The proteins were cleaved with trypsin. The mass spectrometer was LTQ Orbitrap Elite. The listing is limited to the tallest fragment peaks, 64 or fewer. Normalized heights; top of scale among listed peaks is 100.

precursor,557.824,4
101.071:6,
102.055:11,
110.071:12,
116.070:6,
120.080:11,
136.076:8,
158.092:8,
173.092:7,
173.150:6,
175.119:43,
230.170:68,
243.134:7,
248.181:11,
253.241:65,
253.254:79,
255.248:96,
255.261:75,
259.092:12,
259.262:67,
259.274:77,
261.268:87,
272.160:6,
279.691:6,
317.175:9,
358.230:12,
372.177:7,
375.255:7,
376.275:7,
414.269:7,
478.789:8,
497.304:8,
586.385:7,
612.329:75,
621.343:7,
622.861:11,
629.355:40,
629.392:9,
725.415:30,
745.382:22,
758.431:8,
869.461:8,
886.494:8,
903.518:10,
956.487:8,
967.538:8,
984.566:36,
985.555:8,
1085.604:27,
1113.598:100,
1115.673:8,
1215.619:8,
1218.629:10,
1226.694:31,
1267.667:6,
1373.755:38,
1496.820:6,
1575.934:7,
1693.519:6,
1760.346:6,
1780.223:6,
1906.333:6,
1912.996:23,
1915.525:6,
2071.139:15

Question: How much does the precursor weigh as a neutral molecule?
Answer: Applying (m/z − 1.00728) × 4 yields 2227.267 Da.

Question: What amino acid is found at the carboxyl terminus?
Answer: Arginine, i.e. R.

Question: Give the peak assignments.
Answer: 175.119 -> y1 +R, 903.518 -> y5, 1115.673 -> y7 +LV, 622.861 -> y8^2 +E, 1373.755 -> y9 +E, 358.230 -> b1 +(tmt)-Q, 629.355 -> b3 +RD, 984.566 -> b6 +LIE, 1226.694 -> b8 +EL, 158.092 -> y1-NH3, 629.392 -> y3-NH3, 758.431 -> y4-NH3, 886.494 -> y5-NH3, 985.555 -> y6-NH3, 497.304 -> b2-NH3, 612.329 -> b3-NH3, 725.415 -> b4-NH3, 967.538 -> b6-NH3, 372.177 -> IEE internal, 101.071 -> Imm-Q, 102.055 -> Imm-E, 230.170 -> tag ion

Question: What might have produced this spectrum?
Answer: (tmt)-QRDLIEELVQENK(tmt)R
Assignment confidence: firm, 99%
Could also be: none

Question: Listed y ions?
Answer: y1, y5, y7, y8 and y9.

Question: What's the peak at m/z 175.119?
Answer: m/z 175.119, ion y1, the last residue (R), charge 1+.

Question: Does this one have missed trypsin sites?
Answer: 2; cleavage was missed after R2 and K13.